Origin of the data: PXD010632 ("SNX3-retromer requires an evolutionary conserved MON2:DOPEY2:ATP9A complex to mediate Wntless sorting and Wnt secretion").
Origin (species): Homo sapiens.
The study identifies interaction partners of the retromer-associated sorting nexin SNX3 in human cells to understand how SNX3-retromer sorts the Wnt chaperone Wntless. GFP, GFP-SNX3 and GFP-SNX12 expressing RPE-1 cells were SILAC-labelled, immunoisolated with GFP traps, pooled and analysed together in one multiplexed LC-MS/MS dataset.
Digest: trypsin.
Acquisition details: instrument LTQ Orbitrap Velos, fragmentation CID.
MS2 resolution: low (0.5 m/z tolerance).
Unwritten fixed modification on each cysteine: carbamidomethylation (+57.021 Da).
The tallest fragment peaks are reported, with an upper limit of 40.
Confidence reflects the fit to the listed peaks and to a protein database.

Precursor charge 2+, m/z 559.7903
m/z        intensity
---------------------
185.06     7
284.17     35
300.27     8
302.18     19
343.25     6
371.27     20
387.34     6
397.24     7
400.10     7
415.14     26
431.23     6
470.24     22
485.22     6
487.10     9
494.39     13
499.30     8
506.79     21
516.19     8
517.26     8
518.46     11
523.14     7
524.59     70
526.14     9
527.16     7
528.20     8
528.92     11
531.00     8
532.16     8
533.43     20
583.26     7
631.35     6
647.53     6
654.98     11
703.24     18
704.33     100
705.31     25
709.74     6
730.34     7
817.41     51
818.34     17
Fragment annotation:
y2 +DR(+10.01)	300.27
y3 +A	371.27
y4 +V	470.24
y6 +FS	704.33
y7 +L	817.41
b3 +DSV	302.18
b4 +L	415.14
b3-H2O	284.17
b4-H2O	397.24
b6-H2O	631.35
b7-H2O	730.34
a4	387.34
y6 isotope	705.31
y7 isotope	818.34
Peptide: DSVLFSVADR(+10.01)
Estimated confidence: secure, 99%
Next best: n/a
PTMs: a heavy SILAC label on R10; Chemical formula: C42[13C]6H77N9[15N]4O17; Monoisotopic mass: 1117.5643 Da; From protein: Microtubule-actin cross-linking factor 1, isoforms 1/2/3/4/5 (MACF1, Q9UPN3); Position in protein: 1006-1015; Organism: Homo sapiens